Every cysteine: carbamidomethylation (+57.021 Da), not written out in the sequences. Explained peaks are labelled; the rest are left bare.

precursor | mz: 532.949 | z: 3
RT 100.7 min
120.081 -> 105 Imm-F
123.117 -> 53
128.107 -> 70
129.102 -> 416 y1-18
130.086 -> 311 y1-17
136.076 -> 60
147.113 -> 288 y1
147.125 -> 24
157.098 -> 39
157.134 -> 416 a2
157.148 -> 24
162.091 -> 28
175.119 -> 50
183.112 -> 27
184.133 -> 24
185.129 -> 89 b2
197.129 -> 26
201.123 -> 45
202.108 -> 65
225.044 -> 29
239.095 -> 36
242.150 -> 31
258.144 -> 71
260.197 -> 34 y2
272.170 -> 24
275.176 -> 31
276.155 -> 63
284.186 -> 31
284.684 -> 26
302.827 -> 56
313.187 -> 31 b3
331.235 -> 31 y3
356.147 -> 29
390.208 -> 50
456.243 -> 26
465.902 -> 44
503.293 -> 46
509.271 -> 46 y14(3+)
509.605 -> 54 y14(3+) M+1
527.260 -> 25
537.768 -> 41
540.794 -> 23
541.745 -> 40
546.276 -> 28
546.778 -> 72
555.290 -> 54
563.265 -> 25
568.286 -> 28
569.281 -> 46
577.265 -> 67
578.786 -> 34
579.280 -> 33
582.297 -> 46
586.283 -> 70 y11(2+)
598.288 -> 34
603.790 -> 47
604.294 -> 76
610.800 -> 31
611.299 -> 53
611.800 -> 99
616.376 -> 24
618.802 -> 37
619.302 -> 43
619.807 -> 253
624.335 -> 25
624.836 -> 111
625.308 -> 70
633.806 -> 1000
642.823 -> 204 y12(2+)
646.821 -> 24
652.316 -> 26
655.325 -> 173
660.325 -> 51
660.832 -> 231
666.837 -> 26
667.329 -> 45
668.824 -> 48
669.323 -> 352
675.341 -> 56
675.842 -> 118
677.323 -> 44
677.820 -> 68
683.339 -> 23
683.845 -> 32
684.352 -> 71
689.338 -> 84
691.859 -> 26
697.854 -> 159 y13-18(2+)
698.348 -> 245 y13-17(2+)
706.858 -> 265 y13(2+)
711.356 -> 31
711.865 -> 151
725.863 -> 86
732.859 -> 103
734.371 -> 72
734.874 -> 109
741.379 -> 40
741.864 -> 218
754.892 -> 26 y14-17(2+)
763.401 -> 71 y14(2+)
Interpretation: ALQLGTLFSPAEALK with a calcium ion in place of two protons (+37.947 Da) (unlocalised) 0.90
From protein: Enoyl-CoA delta isomerase 1, mitochondrial (Eci1, P42125)
Residues: 192-206

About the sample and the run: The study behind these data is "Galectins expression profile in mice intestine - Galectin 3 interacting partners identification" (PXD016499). The origin of the sample is Mus musculus. Sample conditions: strain: C57BL/6; material: jejunum enterocytes. Peptides were produced with trypsin as the protease. Fragmentation was carried out by HCD.